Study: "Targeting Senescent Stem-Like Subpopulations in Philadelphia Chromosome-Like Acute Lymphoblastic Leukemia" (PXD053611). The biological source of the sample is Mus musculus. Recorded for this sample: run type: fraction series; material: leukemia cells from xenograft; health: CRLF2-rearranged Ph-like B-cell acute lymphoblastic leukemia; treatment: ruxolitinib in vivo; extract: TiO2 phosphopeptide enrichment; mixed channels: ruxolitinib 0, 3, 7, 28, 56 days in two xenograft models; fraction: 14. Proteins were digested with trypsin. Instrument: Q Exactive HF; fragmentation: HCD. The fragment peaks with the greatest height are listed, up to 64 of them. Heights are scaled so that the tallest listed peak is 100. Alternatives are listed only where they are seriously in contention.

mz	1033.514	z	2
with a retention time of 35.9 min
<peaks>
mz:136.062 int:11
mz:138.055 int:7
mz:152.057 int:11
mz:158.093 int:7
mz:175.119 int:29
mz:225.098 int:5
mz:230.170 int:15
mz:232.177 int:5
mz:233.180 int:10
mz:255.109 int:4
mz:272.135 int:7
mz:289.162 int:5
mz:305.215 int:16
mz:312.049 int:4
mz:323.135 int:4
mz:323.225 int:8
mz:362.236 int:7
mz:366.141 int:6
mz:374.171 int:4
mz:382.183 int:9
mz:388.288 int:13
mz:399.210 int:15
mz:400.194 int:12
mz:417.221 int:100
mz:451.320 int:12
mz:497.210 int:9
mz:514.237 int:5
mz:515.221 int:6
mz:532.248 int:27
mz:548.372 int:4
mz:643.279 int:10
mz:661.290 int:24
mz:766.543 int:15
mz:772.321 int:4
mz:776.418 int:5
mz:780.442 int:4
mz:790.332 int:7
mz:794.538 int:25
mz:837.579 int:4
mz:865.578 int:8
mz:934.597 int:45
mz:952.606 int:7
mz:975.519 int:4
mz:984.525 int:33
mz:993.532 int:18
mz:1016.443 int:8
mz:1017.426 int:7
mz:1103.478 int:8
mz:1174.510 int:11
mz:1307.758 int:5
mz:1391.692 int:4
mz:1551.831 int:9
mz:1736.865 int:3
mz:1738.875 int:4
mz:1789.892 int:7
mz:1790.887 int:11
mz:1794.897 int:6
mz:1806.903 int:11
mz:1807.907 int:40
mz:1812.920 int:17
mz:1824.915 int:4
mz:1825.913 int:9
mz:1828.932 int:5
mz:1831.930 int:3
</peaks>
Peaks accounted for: y1 +R (175.119), y2 +N (289.162), y3 +Q (417.221), y4 +D (532.248), y5 +E (661.290), y6 +E (790.332), b1 +(tmtpro)-G (362.236), b2 +K(tmtpro) (794.538), b3 +A (865.578), y1-NH3 (158.093), y2-NH3 (272.135), y3-H2O (399.210), y3-NH3 (400.194), y4-H2O (514.237), y4-NH3 (515.221), y5-H2O (643.279), y6-H2O (772.321), y8-H2O (1016.443), y8-NH3 (1017.426), y9-H3PO4 (1103.478), y10-H3PO4 (1174.510), b4-H3PO4 (934.597), b7-H3PO4 (1307.758), b9-H3PO4 (1551.831), b9-H3PO4++ (776.418), a2 (766.543), a3 (837.579), precursor-H3PO4++ (984.525), internal PFE (374.171), whole tag (305.215)
Match: (tmtpro)-GK(tmtpro)AS(ph)PFEEDQNR (0.99)
Molecular formula: C73[13C]14H139N20[15N]4O31P | Calculated mass: 2065.0127 Da | Intensity explained: 62% | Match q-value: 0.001 | Protein: Pumilio homolog 2 (Pum2, Q80U58) | Location: 133-144 | Species: Mus musculus | Observed mass: 2065.013 Da | Order taken from the database: S4-F6